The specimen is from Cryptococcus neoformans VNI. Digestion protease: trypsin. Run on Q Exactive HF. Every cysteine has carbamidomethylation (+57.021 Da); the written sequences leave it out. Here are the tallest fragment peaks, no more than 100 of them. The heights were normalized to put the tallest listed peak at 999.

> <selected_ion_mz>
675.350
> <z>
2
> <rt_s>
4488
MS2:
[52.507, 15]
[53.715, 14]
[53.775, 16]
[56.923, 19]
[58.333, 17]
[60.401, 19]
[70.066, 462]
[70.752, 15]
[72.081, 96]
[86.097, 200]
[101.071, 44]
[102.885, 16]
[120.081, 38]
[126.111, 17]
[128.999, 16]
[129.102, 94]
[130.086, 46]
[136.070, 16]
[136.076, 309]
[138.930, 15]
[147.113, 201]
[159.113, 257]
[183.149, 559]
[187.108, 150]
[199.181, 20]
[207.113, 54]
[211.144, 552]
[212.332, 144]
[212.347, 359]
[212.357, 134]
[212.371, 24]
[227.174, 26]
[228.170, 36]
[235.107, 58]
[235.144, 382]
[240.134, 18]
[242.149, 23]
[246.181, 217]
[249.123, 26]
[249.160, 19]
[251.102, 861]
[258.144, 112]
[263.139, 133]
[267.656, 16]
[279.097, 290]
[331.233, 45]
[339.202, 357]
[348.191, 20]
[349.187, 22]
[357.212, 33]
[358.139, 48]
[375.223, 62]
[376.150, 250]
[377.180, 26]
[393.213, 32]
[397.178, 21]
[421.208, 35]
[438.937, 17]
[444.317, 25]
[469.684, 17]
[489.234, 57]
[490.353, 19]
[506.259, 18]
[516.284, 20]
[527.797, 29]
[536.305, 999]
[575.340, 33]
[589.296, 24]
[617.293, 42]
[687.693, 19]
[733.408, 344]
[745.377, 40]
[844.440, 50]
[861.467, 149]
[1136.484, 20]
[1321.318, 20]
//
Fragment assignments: P immonium = 70.066 | V immonium = 72.081 | L/I immonium = 86.097 | Q immonium = 101.071 | y1-H2O = 129.102 | y1-NH3 = 130.086 | Y immonium = 136.076 | y1 = 147.113 | internal PI-CO = 183.149 | internal PI = 211.144 | y2-H2O = 228.170 | internal IQ = 242.149 | y2 = 246.181 | a2 = 251.102 | b2 = 279.097 | internal PIQ = 339.202 | y3-H2O = 357.212 | b3-H2O = 358.139 | y3 = 375.223 | b3 = 376.150 | b4 = 489.234 | y10-NH3^2 = 527.797 | y10^2 = 536.305 | y5 = 575.340 | a5 = 589.296 | b5 = 617.293 | y7 = 733.408 | y8-NH3 = 844.440 | y8 = 861.467
Match: DYPIQGTSLEVK (prob. 99%)
Modified residues: none
Elemental formula: C60H96N14O21
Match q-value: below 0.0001
From protein: Voltage-dependent anion channel protein 2 (CNAG_02974, J9VHP1)
Observed mass: 1348.685 Da
Stretches of unproven order: D1-Y2, G6-T7, S8-L9